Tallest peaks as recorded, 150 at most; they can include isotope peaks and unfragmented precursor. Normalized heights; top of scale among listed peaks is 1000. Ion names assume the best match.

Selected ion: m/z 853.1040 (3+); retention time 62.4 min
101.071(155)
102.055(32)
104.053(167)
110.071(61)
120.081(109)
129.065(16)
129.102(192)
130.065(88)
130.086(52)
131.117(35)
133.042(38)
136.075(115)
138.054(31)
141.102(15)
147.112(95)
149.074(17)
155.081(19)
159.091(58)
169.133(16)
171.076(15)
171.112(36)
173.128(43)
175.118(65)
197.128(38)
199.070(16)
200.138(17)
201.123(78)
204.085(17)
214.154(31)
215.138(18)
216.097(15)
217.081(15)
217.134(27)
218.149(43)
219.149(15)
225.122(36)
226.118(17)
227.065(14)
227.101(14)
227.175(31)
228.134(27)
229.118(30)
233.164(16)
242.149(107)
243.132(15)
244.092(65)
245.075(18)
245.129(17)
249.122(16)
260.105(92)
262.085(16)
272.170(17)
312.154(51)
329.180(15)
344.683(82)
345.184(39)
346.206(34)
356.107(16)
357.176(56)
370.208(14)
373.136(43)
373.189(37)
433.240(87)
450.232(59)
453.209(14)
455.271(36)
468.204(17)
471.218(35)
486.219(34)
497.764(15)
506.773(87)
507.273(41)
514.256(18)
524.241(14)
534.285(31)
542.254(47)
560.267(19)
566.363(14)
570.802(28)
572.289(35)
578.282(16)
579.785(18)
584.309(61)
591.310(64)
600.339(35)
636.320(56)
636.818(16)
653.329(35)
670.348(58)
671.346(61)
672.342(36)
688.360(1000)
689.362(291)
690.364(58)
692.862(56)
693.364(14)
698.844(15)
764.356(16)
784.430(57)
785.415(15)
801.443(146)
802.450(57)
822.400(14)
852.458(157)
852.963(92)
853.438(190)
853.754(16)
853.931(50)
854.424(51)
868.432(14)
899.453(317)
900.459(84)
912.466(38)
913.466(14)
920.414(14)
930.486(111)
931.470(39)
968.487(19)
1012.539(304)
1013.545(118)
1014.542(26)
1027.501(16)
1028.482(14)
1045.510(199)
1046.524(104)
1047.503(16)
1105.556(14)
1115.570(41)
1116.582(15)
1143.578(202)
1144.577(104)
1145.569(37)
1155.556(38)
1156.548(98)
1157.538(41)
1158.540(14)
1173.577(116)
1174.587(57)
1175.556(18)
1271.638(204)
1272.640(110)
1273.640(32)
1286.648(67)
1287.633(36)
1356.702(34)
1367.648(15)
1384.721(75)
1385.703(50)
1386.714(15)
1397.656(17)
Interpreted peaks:
688.360: y7
899.453: b8
1012.539: b9
689.362: y7 isotope
1271.638: b11
1143.578: b10
1045.510: y10
129.102: y1-H2O
104.053: imm M
101.071: imm Q
801.443: y8
1013.545: b9 isotope
1173.577: y11
930.486: y9
1272.640: b11 isotope
242.149: int IQ
1144.577: b10 isotope
1156.548: y11-NH3
147.112: y1
260.105: int MQ
433.240: y4
506.773: b9++
900.459: b8 isotope
344.683: y7++
201.123: y2-NH3
1384.721: b12
1286.648: y12
244.092: int QD
591.310: y6
671.346: b6
584.309: b5
450.232: b8++
670.348: y7-H2O
690.364: y7 2nd isotope
784.430: b7
1174.587: y11 isotope
802.450: y8 isotope
636.320: b11++
357.176: int LQD
692.862: b12++
130.086: y1-NH3
542.254: int PGTSQA
373.136: int QDE
218.149: y2
507.273: b9++ isotope
345.184: y7++ isotope
912.466: y9-H2O
1155.556: y11-H2O
373.189: int LMQ
225.122: int EL-H2O
455.271: b4
572.289: b10++
471.218: int PGTSQ
653.329: b6-H2O
486.219: int LQDE
346.206: y3
1273.640: b11 2nd isotope
102.055: imm E
534.285: y5
214.154: int IQ-CO
229.118: int LD
217.134: int LM-CO
1014.542: b9 2nd isotope
155.081: int PG
245.075: int DE
215.138: int EL-CO
514.256: y10-H2O++
200.138: y2-H2O
245.129: int LM
636.818: b11++ isotope
578.282: y11-H2O++
199.070: int ES-H2O
1027.501: y10-H2O
329.180: y3-NH3
497.764: b9-H2O++
217.081: int ES
216.097: int SQ
243.132: int EL
693.364: b12++ isotope
1028.482: y10-NH3
370.208: int QLQ
913.466: y9-H2O isotope
227.065: int DE-H2O
Proposed peptide: GRIQESLDLMQLQDELPGTSQAK
ID confidence: secure, 99%
Next best: none close
Formula: C107H181N31O39S; Theoretical neutral mass: 2556.2854 Da; Bonds covered: 19 of 22; Observed mass: 2556.290 Da; Stretches of unproven order: G1-Q4

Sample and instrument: The sample material stems from Homo sapiens. The sample: material: ejaculated spermatozoa. Enzymatic digestion was performed using trypsin. The fragments were produced by HCD.